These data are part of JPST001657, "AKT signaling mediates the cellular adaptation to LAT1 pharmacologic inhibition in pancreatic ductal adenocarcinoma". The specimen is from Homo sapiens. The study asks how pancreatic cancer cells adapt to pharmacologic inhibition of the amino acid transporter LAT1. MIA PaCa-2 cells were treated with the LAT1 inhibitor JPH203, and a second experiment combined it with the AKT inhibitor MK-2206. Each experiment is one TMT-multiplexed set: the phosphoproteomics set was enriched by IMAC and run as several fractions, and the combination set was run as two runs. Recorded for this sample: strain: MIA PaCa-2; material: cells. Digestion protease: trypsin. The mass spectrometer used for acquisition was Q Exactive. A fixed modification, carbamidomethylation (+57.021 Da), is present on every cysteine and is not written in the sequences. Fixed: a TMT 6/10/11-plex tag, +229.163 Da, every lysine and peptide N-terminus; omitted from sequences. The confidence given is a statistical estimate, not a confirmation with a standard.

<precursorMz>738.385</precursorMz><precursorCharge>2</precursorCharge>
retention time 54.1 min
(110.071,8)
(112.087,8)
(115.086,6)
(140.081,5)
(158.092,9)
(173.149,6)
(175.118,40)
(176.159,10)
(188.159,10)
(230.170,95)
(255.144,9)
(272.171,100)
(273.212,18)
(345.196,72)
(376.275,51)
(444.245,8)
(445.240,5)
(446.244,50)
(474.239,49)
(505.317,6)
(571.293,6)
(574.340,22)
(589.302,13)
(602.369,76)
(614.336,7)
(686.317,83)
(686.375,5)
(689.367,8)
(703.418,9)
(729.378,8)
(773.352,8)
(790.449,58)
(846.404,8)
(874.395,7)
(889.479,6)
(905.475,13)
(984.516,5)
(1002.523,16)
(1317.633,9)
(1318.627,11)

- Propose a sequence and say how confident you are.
    DEPN(deam)STPEK [99%]

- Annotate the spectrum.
  - whole tag, 230.170
- b1, 345.196
- y1, 376.275
- a2, 446.244
- b2, 474.239
- y2, 505.317
- b3, 571.293
- y3, 602.369
- b4, 686.317
- y4, 703.418
- precursor-H2O(2+), 729.378
- b5, 773.352
- y5, 790.449
- a6, 846.404
- b6, 874.395
- y6, 905.475
- y7-H2O, 984.516
- y7, 1002.523

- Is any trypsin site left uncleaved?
  It has none.

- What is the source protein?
  Ribosomal L1 domain-containing protein 1 (RSL1D1, O76021), residues 101 to 109.